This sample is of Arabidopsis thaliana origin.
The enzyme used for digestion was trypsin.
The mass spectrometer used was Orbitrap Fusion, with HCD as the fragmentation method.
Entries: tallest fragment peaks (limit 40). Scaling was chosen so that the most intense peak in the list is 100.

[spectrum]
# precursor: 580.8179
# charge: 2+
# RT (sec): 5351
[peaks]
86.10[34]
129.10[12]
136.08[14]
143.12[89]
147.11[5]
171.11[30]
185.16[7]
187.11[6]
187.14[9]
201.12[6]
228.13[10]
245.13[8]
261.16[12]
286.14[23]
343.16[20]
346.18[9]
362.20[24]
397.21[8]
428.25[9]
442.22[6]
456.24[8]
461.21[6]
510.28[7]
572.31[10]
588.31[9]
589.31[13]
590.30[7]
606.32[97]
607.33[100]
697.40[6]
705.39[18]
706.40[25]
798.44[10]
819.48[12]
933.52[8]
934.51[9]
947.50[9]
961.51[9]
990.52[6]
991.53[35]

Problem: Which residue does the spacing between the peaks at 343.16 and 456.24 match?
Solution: The residue matching the gap of 113.08 is leucine or isoleucine (L/I), residue mass 113.08.

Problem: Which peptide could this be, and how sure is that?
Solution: GLGDLVPFTNK
Reliability: 0.99
Competing matches: none close

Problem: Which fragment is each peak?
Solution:
147.11 → y1
261.16 → y2
362.20 → y3
606.32 → y5
705.39 → y6
990.52 → y9
171.11 → b2
228.13 → b3
343.16 → b4
456.24 → b5
129.10 → y1-H2O
588.31 → y5-H2O
143.12 → a2
428.25 → a5
572.31 → precursor-NH3++
245.13 → int. PF
286.14 → int. LGD
346.18 → int. PFT
86.10 → L/I immonium

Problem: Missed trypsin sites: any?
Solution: No site was missed.